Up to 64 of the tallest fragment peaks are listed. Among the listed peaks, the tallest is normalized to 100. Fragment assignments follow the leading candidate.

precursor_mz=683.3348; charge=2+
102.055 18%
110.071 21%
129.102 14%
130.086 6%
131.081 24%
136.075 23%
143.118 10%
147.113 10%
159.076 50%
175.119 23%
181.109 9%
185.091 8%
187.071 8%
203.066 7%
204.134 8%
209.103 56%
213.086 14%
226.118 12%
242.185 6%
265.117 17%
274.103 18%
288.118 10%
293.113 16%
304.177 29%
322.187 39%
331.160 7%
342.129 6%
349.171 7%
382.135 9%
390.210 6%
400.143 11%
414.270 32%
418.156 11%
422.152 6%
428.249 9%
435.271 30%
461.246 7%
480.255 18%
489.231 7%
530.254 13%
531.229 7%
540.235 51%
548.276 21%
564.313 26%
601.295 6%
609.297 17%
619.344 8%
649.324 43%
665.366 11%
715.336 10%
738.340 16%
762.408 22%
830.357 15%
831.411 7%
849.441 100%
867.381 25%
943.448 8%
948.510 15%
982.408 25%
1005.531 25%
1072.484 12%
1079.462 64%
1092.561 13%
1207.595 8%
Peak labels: 175.119 -> y1 +R; 390.210 -> y3 +SQ; 461.246 -> y4 +A; 548.276 -> y5 +S; 649.324 -> y6 +T; 762.408 -> y7 +L; 849.441 -> y8 +S; 948.510 -> y9 +V; 1005.531 -> y10 +G; 1092.561 -> y11 +S; 1207.595 -> y12 +D; 159.076 -> b2 +SA; 274.103 -> b3 +D; 418.156 -> b5 +SG; 400.143 -> b5-H2O; 131.081 -> a2; 331.160 -> internal SGVS
Best candidate: SADSGVSLTSASQR (very strong)
Chemical formula: C53H92N18O24
Calculated monoisotopic mass: 1364.6532 Da
Error: +1.4 ppm
Explained intensity: 34%
Cleavages seen: 11 of 13
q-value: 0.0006
Organism: Mus musculus
Precursor neutral mass: 1364.655 Da

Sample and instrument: This sample is of Mus musculus origin. Recorded for this sample: genotype: wild type. Enzyme used for proteolysis: trypsin. Fragmentation was carried out by HCD, with Q Exactive Plus as the instrument.